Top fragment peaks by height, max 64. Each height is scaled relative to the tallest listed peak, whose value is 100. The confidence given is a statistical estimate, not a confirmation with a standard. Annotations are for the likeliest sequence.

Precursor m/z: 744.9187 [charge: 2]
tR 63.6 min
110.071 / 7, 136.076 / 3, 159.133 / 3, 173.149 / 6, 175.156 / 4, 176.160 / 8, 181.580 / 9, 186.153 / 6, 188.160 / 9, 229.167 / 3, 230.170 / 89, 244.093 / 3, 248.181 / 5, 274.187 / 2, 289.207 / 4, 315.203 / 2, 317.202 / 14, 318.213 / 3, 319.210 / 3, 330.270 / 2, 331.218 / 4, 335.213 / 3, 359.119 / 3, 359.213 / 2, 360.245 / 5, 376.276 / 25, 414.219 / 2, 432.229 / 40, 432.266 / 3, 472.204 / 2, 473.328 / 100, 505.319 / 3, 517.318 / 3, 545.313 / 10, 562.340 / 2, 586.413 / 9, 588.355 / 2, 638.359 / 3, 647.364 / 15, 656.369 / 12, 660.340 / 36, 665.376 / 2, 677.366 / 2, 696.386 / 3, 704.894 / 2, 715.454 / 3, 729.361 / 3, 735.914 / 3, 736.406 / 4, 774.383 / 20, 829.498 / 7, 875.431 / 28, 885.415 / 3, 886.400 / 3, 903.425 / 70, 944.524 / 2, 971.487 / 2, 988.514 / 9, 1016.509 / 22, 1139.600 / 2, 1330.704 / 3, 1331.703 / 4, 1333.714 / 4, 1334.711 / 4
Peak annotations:
ion	m/z
cleaved tag	230.170
int NE	244.093
a1	289.207
b1	317.202
int DNE	359.119
y1	376.276
b2-H2O	414.219
b2	432.229
int LDNE	472.204
y2	473.328
a3	517.318
b3	545.313
y3	586.413
b4	660.340
y4	715.454
prec-H2O 2+	735.914
prec-NH3 2+	736.406
b5	774.383
y5	829.498
a6	875.431
b6-H2O	885.415
b6-NH3	886.400
b6	903.425
y6	944.524
a7	988.514
b7	1016.509
ID: (tmt)-SDLDNEIPK(tmt), probability 0.99
Modifications: a TMT 6/10/11-plex tag on the N-terminus and a TMT 6/10/11-plex tag on K9; Molecular formula: C59[13C]8H111N13[15N]2O22; Calculated monoisotopic mass: 1487.8237 Da; Precursor error: -0.6 ppm; Source protein: Nucleosome assembly protein (PF3D7_0919000, Q8I2W3)

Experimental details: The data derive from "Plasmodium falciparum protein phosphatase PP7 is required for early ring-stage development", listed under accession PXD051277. Taxonomy: Plasmodium falciparum 3D7. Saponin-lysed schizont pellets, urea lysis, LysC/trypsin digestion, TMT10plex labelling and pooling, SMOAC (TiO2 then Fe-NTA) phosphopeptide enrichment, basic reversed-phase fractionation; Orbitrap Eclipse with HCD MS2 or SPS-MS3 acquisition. Experimental condition: strain: 3D7 DiCre PP7-HA:loxP; material: schizonts (saponin-lysed parasite pellet); medium: RPMI 1640 with Albumax II in human erythrocytes; extract: SMOAC phosphopeptide enrichment, basic reversed-phase fractionation; tmt channels: vehicle (DMSO) vs rapamycin-induced PP7 disruption, 5 each; fraction: fraction 4. Digestion enzyme: trypsin. These are HCD spectra acquired on Orbitrap Eclipse.